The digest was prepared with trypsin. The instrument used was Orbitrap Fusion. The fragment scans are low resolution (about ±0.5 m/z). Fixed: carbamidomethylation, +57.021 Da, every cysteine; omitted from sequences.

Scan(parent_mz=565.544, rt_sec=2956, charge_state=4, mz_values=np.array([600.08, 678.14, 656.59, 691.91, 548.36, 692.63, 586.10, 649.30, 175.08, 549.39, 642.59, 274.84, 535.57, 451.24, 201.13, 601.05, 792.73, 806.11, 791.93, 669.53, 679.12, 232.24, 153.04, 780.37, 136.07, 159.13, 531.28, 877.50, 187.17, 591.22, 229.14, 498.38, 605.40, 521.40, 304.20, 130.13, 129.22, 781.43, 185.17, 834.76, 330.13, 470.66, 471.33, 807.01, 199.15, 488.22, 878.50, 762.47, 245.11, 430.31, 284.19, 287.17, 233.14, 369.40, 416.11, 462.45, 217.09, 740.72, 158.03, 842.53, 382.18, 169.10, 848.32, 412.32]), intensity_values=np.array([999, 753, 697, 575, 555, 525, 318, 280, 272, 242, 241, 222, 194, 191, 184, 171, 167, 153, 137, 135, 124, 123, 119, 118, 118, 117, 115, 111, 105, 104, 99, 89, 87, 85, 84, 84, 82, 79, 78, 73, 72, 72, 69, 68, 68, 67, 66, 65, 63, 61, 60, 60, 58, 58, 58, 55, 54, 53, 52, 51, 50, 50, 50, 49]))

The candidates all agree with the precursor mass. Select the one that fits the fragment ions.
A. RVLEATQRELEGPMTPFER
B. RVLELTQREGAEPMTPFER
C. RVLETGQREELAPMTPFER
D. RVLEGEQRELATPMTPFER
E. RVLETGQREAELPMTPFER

C

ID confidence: near certain, 99%
Peak identities:
- 175.08: y1+
- 185.17: b3++
- 274.84: y4++
- 287.17: y2-NH3+
- 304.20: y2+
- 369.40: b3+
- 451.24: y3+
- 498.38: b4+
- 531.28: y9++ or y4-NH3+
- 535.57: b9++ or y13+++
- 548.36: y4+
- 549.39: y4+ iso1
- 600.08: b10++
- 649.30: y5+
- 656.59: b11++
- 691.91: b12++
- 780.37: y6+
- 806.11: b14++
- 877.50: y7+
- 878.50: y7+ iso1